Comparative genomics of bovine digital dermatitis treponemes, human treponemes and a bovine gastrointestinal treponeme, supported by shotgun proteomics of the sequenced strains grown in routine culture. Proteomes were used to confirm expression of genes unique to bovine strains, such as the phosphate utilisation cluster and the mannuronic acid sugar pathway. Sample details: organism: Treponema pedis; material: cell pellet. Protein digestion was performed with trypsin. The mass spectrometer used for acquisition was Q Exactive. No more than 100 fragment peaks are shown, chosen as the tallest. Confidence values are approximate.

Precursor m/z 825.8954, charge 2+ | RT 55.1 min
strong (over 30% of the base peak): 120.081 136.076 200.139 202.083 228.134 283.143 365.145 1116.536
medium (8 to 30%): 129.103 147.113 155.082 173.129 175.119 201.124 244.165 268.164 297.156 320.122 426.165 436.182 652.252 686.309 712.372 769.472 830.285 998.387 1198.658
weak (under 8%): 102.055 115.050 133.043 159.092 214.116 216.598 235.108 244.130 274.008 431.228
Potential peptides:
  SNYAVPGLYFYDNK (probable, 90%)
Modifications: none
Molecular formula: C78H107N17O23
Calculated mass: 1649.7726 Da
Matched intensity: 62%
Cleavages seen: 6 of 13
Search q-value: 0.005
Annotated peaks: 147.113: y1, 686.309: y5, 1116.536: y9, 202.083: b2, 365.145: b3, 436.182: b4, 129.103: y1-H2O, 244.130: y2-NH3, 155.082: int PG, 235.108: int YA, 268.164: int AVP, 426.165: int FYD, 431.228: int YAVP, 120.081: imm. F, 136.076: imm. Y